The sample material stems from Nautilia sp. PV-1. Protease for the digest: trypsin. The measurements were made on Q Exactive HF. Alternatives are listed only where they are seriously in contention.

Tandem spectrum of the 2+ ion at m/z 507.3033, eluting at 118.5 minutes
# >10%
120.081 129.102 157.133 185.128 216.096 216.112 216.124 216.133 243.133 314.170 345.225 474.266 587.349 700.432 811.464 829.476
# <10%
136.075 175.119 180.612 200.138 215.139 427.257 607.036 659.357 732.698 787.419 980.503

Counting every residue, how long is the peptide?
9 amino acid residues.

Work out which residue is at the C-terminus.
Arginine (R)

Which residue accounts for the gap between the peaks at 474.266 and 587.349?
The gap is 113.083, which matches leucine or isoleucine (L/I), residue mass 113.084.

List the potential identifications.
{"ALELIEIGR": "99%"}

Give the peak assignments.
157.133 is a2; 829.476 is y7; 587.349 is y5; 474.266 is y4; 185.128 is b2; 700.432 is y6; 345.225 is y3; 243.133 is internal-LE; 811.464 is y7-H2O; 314.170 is b3; 215.139 is internal-LE-CO; 175.119 is y1; 427.257 is b4

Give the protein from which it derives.
Patatin (NAMH_1405, B9L609, Nautilia profundicola), residues 251 to 259.